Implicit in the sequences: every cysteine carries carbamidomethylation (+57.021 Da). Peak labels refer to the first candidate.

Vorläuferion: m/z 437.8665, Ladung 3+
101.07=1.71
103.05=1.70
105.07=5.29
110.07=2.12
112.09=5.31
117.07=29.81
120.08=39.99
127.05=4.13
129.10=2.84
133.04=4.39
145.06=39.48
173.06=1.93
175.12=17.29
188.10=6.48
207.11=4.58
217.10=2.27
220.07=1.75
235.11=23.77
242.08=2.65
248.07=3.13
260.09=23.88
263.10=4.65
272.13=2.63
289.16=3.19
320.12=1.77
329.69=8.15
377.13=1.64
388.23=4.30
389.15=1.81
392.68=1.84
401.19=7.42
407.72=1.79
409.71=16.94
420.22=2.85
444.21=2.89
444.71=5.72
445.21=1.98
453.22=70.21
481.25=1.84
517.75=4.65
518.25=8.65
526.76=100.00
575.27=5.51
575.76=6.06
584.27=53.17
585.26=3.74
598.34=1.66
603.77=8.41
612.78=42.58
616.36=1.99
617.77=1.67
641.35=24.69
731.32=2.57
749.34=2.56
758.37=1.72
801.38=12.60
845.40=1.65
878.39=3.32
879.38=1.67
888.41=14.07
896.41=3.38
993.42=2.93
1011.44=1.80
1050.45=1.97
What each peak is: y1 +R = 175.12 | y2 +N = 289.16 | y3 +V = 388.23 | y6²⁺ +GGR = 329.69 | y7²⁺ +C = 409.71 | y8²⁺ +S = 453.22 | y9²⁺ +F = 526.76 | y10²⁺ +D = 584.27 | y11²⁺ +G = 612.78 | b2 +SG = 145.06 | b3 +D = 260.09 | y2-NH3 = 272.13 | y6-NH3 = 641.35 | y7-NH3 = 801.38 | y7-NH3²⁺ = 401.19 | y8-NH3 = 888.41 | y8-H2O²⁺ = 444.21 | y8-NH3²⁺ = 444.71 | y9-H2O²⁺ = 517.75 | y9-NH3²⁺ = 518.25 | y10-H2O²⁺ = 575.27 | y10-NH3²⁺ = 575.76 | y11-H2O²⁺ = 603.77 | b2-H2O = 127.05 | b3-H2O = 242.08 | b4-H2O = 389.15 | a2 = 117.07 | int GD = 173.06 | int FS-CO = 207.11 | int FS-H2O = 217.10 | int SC-CO = 220.07 | int FS = 235.11 | int SC = 248.07 | int DF = 263.10 | int GDF = 320.12 | imm. R-NH3 = 112.09 | imm. F = 120.08 | imm. C(cam) = 133.04
Likeliest peptide: SGDFSCGGRVNR
Conf.: 99%
Alternatives: n/a
Modified residues: only the fixed ones; Elemental formula: C51H82N20O19S; Precursor mass error: -0.7 ppm; Share of listed intensity explained: 90%; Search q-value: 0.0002; From protein: Low-density lipoprotein receptor (LDLR, P01130); Measured neutral mass: 1310.578 Da; Order not shown by the fragments: G7-R9

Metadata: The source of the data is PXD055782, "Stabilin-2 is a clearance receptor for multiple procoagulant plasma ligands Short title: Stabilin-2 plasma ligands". The sample under study is from Homo sapiens. Digest: trypsin. The spectra come from Q Exactive, and fragmentation was by HCD.